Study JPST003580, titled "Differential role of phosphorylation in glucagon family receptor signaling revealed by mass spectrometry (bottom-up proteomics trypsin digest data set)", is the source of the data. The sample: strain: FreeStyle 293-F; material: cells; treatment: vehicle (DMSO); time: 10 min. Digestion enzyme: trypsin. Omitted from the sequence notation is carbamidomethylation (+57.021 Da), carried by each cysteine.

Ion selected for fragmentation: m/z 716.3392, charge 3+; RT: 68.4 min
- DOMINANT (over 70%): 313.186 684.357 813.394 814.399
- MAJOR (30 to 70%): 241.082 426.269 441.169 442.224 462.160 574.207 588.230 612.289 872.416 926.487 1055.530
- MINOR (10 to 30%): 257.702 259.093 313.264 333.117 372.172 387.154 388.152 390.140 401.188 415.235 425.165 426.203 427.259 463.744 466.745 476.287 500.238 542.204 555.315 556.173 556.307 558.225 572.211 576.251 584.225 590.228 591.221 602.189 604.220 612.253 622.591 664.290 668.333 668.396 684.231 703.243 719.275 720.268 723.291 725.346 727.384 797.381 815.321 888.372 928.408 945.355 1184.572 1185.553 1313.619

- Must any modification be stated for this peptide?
  No, nothing to report.

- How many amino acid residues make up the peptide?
  Residue count: 18.

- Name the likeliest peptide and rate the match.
  IAQLEEELEEEQSNMELL (confidence 0.99)

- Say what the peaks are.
  b3	313.186
internal-EEQ	387.154
b4	426.269
internal-QLEE	500.238
b5	555.315
b6	684.357
b7	813.394
b8	926.487
b9	1055.530
b10	1184.572
b11	1313.619

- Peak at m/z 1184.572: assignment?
  m/z 1184.572 is b10: the first 10 residues (IAQLEEELEE), charge 1+.

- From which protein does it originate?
  Myosin-10 (MYH10, P35580), residues 1738 to 1755.

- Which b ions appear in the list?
  b3, b4, b5, b6, b7, b8, b9, b10 and b11.

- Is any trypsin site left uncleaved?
  There are none.